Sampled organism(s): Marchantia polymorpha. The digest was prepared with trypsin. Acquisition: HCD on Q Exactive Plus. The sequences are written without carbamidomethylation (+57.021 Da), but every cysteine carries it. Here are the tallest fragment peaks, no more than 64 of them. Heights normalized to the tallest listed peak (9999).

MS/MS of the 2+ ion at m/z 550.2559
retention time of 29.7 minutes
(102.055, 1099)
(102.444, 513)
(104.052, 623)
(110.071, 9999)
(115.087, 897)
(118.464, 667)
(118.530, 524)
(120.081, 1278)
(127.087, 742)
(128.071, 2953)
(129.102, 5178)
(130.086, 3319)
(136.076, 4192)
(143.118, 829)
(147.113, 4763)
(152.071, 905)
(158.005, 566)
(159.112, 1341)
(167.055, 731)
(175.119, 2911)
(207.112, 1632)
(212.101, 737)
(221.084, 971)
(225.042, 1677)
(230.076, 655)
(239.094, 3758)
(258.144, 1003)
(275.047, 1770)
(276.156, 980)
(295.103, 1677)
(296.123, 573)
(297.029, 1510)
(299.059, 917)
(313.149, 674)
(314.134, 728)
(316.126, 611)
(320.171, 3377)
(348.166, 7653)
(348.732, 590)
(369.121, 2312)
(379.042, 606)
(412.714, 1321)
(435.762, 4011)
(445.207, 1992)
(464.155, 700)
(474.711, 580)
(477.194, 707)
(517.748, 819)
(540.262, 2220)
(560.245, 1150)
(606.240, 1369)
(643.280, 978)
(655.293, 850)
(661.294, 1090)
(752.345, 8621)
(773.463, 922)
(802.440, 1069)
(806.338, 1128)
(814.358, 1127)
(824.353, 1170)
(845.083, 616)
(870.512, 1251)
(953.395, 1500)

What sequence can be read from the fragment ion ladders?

The precursor ion (m/z 550.2559, charge 2+) has a neutral mass of 1098.497 Da.

y ions read from the C-terminal end; the starting point is water plus a proton (19.018):
y1 147.113: +128.095 = K
y2 276.156: +129.043 = E
y4 540.262: +264.106 = a gap, perhaps T + Y
y5 655.293: +115.031 = D
y6 752.345: +97.052 = P
From: last y ion; to: whole peptide (MH+); difference: 347.16 = a gap, not read here

b ions in order from the N-terminus, measured from a proton (1.007):
b 348.166: +347.159 = a gap, not read here
b 560.245: +212.079 = a gap, perhaps D + P
b 661.294: +101.049 = T
b 824.353: +163.059 = Y
b 953.395: +129.042 = E
From the final b ion to the full peptide (MH+, water subtracted): 128.10 = K

Together the steps give [gap 347.159]PDTYEK, with each open stretch written as its mass.

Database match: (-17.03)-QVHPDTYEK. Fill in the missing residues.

(-17.03)-QVH accounts for the 347.159 gap (calc. 347.159).
Its calculated mass is 1098.498 Da, and the precursor gives 1098.497.

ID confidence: very high
Labelled peaks:
102.06,imm E
110.07,imm H
129.10,y1-H2O
130.09,y1-NH3
136.08,imm Y
147.11,y1
258.14,y2-H2O
276.16,y2
296.12,int PDT-H2O
314.13,int PDT
320.17,a3
348.17,b3
445.21,y7²⁺
477.19,int PDTY
540.26,y4
560.25,b5
606.24,int PDTYE
643.28,b6-H2O
655.29,y5
661.29,b6
752.35,y6
806.34,b7-H2O
824.35,b7
953.40,b8